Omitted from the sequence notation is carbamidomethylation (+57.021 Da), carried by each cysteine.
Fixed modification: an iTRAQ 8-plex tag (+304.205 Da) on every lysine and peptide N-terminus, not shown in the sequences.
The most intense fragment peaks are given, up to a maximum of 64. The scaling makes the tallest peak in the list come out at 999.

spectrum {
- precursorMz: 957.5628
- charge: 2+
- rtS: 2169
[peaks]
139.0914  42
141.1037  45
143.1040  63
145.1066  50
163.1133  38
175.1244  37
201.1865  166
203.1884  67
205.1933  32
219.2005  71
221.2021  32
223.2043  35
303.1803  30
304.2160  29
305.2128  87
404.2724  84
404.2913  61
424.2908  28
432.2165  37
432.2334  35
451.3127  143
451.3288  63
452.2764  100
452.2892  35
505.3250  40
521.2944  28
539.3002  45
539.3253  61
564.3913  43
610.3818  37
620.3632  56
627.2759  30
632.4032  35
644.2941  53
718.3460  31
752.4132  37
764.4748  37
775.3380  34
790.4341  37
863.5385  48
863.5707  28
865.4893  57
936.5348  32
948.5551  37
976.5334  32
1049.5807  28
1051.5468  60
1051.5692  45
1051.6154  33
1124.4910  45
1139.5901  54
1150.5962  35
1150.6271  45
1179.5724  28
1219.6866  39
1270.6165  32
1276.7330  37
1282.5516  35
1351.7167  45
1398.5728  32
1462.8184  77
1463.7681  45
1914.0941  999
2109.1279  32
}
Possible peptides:
1. FSVGGLADVAEIK 99%
Mods: only the fixed ones
Share of listed intensity explained: 50%
Bonds covered: 11 of 12
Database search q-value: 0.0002
Neutral mass: 1913.111 Da
Residues the ladder does not order: A10-E11
Peaks accounted for:
mz,ion
451.3127,y1
564.3913,y2
764.4748,y4
863.5385,y5
1219.6866,y9
1276.7330,y10
1462.8184,y12
452.2764,b1
539.3002,b2
752.4132,b5
865.4893,b6
936.5348,b7
1051.5692,b8
1150.6271,b9
1463.7681,b12
521.2944,b2-H2O
620.3632,b3-H2O
610.3818,a3
948.5551,precursor-H2O++
1914.0941,precursor

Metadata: Derived from Arachis hypogaea. The sample: run type: fraction series; material: shell; extract: high-pH reversed-phase peptide fraction; itraq channels: mixed treatment conditions. The protease here was trypsin. Spectrometer: TripleTOF 5600.